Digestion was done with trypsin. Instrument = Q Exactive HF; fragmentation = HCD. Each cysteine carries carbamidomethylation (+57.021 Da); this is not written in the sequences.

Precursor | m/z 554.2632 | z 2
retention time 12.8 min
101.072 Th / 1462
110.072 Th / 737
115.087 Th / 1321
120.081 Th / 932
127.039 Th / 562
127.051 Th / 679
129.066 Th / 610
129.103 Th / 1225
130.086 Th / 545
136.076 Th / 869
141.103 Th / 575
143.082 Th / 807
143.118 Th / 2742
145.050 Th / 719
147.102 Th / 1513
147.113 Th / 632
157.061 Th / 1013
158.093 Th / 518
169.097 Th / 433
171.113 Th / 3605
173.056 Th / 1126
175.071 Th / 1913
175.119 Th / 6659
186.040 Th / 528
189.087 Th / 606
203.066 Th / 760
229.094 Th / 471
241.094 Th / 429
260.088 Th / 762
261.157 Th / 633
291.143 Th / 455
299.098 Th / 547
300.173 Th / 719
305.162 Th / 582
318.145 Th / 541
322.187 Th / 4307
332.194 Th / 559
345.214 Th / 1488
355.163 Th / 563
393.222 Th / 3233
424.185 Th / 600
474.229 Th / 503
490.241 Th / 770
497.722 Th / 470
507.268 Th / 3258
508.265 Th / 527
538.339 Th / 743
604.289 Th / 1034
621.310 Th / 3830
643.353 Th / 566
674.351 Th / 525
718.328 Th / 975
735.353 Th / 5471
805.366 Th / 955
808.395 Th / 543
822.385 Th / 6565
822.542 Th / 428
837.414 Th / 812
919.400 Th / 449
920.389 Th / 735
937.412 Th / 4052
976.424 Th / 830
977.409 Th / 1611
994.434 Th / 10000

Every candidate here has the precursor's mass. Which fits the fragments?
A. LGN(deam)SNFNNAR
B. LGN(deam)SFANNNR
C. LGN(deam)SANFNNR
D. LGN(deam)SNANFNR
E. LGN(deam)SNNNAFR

The peptide is LGN(deam)SNNNAFR (E).

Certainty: confident
Peak annotations:
| m/z | ion |
|---|---|
| 120.08 | F immonium |
| 143.12 | a2 |
| 158.09 | y1-NH3 |
| 171.11 | b2 |
| 173.06 | internal GN(deam) |
| 175.07 | internal N(deam)S-CO |
| 175.12 | y1 |
| 203.07 | internal N(deam)S |
| 229.09 | internal NN |
| 260.09 | internal GN(deam)S |
| 305.16 | y2-NH3 |
| 322.19 | y2 |
| 355.16 | b4-H2O |
| 393.22 | y3 |
| 490.24 | y4-NH3 |
| 497.72 | y9^2 |
| 507.27 | y4 |
| 604.29 | y5-NH3 |
| 621.31 | y5 |
| 718.33 | y6-NH3 |
| 735.35 | y6 |
| 805.37 | y7-NH3 |
| 822.39 | y7 |
| 919.40 | y8-H2O |
| 920.39 | y8-NH3 |
| 937.41 | y8 |
| 976.42 | y9-H2O |
| 977.41 | y9-NH3 |
| 994.43 | y9 |